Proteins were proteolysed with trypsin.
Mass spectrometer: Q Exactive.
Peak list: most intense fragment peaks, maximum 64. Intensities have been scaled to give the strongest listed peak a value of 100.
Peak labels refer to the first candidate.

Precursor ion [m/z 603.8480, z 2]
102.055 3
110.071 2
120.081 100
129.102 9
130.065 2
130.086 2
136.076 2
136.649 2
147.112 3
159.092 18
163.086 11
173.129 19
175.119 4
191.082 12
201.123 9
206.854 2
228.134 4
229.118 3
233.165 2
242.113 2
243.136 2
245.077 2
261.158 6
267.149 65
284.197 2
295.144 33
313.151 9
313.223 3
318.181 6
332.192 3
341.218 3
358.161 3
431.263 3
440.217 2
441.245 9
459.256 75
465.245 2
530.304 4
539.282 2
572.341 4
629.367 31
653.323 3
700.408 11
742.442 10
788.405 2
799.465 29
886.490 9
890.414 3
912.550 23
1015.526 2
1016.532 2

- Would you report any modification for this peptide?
  None to report.

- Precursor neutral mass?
  Neutral mass: 1205.681 Da; formula: (m/z − 1.00728) × 2.

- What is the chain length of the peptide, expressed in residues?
  Length: 12 residues.

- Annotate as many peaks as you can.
  y1 (147.112), y5 (459.256), y6 (572.341), y7 (629.367), y8 (742.442), y9 (799.465), y10 (912.550), y11^2 (530.304), b2 (295.144), b4 (465.245), y1-H2O (129.102), y1-NH3 (130.086), y2-NH3 (201.123), y5-H2O (441.245), a2 (267.149), int(GIG) (228.134), int(FL-CO) (233.165), int(PGS) (242.113), int(FL) (261.158), int(LGI) (284.197), int(PGSA) (313.151), int(FLG) (318.181), int(LGIG) (341.218), int(FLGI) (431.263), imm F (120.081)

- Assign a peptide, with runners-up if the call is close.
  FFLGIGLPGSAK
ID confidence: 0.99
Could also be: nothing close

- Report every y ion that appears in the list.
  y1, y5, y6, y7, y8, y9, y10 and y11.

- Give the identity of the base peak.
  What appears at m/z 120.081 is imm F, namely the immonium ion of phenylalanine.

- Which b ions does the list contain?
  b2 and b4.

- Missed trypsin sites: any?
  No site was missed.